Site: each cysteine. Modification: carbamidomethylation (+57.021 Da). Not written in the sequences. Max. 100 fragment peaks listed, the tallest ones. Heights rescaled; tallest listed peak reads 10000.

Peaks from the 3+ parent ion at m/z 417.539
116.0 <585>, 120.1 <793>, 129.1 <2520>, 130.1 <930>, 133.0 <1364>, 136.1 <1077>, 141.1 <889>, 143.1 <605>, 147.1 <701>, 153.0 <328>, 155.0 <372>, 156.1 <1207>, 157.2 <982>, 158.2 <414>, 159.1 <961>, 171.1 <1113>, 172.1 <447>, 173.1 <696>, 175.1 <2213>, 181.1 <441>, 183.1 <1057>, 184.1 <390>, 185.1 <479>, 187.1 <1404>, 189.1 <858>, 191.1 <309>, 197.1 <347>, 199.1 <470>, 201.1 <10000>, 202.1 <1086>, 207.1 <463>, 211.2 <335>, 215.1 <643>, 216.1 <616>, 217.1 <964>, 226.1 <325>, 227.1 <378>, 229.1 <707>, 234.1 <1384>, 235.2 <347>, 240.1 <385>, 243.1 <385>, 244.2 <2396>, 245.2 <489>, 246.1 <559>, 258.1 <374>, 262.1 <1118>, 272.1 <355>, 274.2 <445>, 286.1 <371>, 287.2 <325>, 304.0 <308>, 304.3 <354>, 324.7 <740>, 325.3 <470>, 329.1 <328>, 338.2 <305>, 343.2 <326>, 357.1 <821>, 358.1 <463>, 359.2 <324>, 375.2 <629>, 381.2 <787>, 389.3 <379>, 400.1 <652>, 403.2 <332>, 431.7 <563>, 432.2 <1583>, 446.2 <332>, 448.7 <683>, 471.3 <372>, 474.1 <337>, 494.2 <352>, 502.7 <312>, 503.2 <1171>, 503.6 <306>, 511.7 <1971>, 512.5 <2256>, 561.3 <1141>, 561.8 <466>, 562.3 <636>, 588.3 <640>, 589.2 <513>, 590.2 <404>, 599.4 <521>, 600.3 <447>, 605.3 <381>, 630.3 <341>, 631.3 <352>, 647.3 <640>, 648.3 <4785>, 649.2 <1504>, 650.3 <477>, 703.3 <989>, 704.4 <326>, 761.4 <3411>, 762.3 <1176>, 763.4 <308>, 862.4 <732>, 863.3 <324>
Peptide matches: {"DICTLSEKER": "99%"}
PTMs: only the fixed ones | Chemical formula: C50H87N15O20S | Calculated monoisotopic mass: 1249.5973 Da | Backbone bonds with an ion: 7 of 9 | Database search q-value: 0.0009 | Protein match: Albumin (ALB, P02768) | Residues: 536-545 | Neutral mass: 1249.595 Da | Specificity: one end was not made by the enzyme
Peaks accounted for: 175.1 -> y1 | 432.2 -> y3 | 561.3 -> y4 | 648.3 -> y5 | 324.7 -> y5++ | 761.4 -> y6 | 862.4 -> y7 | 511.7 -> y8++ | 229.1 -> b2 | 286.1 -> y2-H2O | 201.1 -> a2 | 217.1 -> y5+++ or y3++ | 649.2 -> y5 isotope | 762.3 -> y6 isotope | 863.3 -> y7 isotope

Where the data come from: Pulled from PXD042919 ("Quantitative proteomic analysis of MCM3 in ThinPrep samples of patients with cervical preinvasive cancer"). Species sampled: Homo sapiens. Experimental condition: material: cervical cytology cells (ThinPrep liquid-based sample); method: Orbitrap Fusion Lumos, DDA. The proteins had been digested by trypsin. Fragment m/z values are accurate only to about 0.5.